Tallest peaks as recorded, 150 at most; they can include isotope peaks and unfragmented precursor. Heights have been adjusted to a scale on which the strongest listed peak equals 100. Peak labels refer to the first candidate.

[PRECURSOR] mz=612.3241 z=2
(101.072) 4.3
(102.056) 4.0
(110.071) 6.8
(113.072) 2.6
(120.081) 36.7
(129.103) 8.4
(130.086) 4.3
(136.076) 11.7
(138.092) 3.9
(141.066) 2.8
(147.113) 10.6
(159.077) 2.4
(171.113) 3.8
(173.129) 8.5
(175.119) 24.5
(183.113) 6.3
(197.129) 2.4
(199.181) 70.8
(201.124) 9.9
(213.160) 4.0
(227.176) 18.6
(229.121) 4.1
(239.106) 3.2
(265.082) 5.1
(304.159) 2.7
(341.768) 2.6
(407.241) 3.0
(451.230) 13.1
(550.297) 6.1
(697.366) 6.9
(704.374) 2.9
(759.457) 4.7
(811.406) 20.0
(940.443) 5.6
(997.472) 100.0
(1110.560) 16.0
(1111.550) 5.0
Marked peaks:
* 175.119 = y1 +R
* 304.159 = y2 +E
* 451.230 = y3 +F
* 550.297 = y4 +V
* 697.366 = y5 +F
* 811.406 = y6 +N
* 940.443 = y7 +E
* 997.472 = y8 +G
* 1110.560 = y9 +L
* 227.176 = b2 +IL
* 199.181 = a2
* 171.113 = LG internal
* 102.056 = imm(E)
* 120.081 = imm(F)
Shortlist:
1. ILGENFVFER | near certain, 99%
Modifications: none
Monoisotopic mass: 1222.6346 Da
Precursor mass error: -0.8 ppm
Bond coverage: 9 of 9
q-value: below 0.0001
Organism: Bacillus subtilis
Observed mass: 1222.634 Da
Order not fixed by the main ion series: none

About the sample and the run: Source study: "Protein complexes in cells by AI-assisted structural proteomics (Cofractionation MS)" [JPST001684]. Sampled organism(s): Bacillus subtilis subsp. subtilis str. 168. Sample conditions: strain: 168. Protease: trypsin. Instrument of acquisition: Q Exactive.